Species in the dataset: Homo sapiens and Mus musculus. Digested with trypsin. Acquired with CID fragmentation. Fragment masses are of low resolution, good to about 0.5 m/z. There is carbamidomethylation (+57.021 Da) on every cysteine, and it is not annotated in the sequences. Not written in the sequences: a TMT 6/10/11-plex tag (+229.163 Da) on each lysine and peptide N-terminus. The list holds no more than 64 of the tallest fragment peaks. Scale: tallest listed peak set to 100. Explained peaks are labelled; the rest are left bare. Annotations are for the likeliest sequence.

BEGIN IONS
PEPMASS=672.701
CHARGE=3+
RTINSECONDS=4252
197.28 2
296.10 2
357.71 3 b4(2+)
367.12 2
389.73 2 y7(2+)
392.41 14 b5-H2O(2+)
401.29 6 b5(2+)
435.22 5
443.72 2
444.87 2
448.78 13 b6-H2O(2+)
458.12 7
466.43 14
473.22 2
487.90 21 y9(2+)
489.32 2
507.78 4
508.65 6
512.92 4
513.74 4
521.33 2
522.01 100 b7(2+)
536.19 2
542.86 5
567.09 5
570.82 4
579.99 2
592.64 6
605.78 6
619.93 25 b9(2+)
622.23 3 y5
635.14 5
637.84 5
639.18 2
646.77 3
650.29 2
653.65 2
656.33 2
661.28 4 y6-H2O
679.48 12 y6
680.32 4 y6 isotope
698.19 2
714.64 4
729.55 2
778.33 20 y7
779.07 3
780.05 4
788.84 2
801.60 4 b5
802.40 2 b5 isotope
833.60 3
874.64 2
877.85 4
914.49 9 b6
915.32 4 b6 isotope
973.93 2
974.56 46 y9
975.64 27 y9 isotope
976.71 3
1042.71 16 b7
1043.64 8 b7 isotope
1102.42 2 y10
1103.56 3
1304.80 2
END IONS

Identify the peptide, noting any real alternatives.
LSHFSLQPVVGSLCSR (confidence 0.99)